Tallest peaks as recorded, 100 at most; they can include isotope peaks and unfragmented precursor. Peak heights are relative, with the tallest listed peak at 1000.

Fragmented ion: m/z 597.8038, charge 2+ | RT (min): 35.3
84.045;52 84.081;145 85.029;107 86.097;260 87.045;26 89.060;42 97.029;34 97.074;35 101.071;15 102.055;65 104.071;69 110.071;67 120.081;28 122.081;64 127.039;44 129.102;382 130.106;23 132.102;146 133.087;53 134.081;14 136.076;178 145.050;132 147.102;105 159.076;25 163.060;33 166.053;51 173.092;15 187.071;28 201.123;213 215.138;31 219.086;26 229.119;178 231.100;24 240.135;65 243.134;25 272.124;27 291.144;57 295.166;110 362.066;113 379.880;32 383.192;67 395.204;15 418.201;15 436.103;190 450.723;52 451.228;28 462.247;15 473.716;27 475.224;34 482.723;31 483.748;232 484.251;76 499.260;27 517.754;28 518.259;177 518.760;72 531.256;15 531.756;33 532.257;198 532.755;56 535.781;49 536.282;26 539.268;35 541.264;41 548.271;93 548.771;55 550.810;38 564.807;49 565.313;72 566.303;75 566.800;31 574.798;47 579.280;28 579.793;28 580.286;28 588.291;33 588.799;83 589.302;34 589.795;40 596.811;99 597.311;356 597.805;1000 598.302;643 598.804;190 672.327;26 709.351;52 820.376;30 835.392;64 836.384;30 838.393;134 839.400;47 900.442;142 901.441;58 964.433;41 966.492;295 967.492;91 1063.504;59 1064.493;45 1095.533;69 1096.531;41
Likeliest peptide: VEKEREEYL
Confidence: 99%
Chemical formula: C52H83N13O19
Error: +0.2 ppm
Cleavages seen: 6 of 8
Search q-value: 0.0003
Protein: Intraflagellar transport protein 81 homolog (IFT81, Q8WYA0)
Residues: 214-222
Observed mass: 1193.593 Da
Residues the ladder does not order: R5-E7
Explained peaks: imm E-H2O at 84.045, imm K-NH3 at 84.081, imm L/I at 86.097, imm E at 102.055, y1 at 132.102, imm Y at 136.076, a2 at 201.123, b2 at 229.119, y2 at 295.166, b7++ at 450.723, b7++ isotope at 451.228, y7++ at 483.748, y7++ isotope at 484.251, b8++ at 532.257, b8++ isotope at 532.755, y8-H2O++ at 539.268, y8++ at 548.271, y8++ isotope at 548.771, precursor-H2O++ at 588.799, precursor-H2O++ isotope at 589.302, precursor++ at 597.805, precursor++ isotope at 598.302, precursor++ 2nd isotope at 598.804, y5 at 709.351, y6-H2O at 820.376, y6 at 838.393, y6 isotope at 839.400, b7 at 900.442, b7 isotope at 901.441, y7 at 966.492, y7 isotope at 967.492, b8 at 1063.504, y8 at 1095.533, y8 isotope at 1096.531

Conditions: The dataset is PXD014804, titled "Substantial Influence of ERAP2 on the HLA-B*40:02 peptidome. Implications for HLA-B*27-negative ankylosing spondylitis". This one is from Homo sapiens. Conditions of this sample: strain: HMy2.C1R transfected with HLA-B*40:02; material: B lymphoblastoid cells; extract: HLA class I-bound peptides (W6/32 immunoaffinity, acid elution). These peptides were analyzed without prior protease digestion. MS2 spectra: HCD, acquired on Q Exactive.